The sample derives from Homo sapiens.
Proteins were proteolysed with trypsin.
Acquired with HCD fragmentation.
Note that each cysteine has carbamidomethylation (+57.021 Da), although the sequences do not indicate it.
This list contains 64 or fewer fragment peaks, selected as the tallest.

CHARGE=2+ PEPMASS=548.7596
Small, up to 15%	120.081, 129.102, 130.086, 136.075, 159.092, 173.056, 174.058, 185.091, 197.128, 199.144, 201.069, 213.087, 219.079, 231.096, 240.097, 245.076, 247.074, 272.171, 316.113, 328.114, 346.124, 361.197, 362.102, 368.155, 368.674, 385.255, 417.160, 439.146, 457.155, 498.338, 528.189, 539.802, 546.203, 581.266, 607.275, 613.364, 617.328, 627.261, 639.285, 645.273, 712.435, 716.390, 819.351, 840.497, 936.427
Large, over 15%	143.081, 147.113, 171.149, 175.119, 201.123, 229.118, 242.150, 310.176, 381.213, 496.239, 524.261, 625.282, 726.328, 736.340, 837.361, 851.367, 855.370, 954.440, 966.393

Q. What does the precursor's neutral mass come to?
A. 1095.505 Da, calculated as (m/z − 1.00728) × 2.

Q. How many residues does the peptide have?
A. Length: 9 residues.

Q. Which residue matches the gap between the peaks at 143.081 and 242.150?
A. The residue mass of valine (V) is 99.068, which matches the gap of 99.069.

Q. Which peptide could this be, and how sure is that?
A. [+43.0058]-VVETEDAYK [99%]

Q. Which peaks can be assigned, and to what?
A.
129.102 → y1-H2O
130.086 → y1-NH3
136.075 → Imm-Y
143.081 → b1
147.113 → y1
201.123 → int(VE-CO)
213.087 → int(ET-H2O)
229.118 → int(VE)
231.096 → int(ET)
242.150 → b2
245.076 → int(ED)
310.176 → y2
316.113 → int(EDA)
328.114 → int(TED-H2O)
346.124 → int(TED)
381.213 → y3
417.160 → int(TEDA)
496.239 → y4
607.275 → y5-H2O
625.282 → y5
726.328 → y6
837.361 → y7-H2O
855.370 → y7
936.427 → y8-H2O
954.440 → y8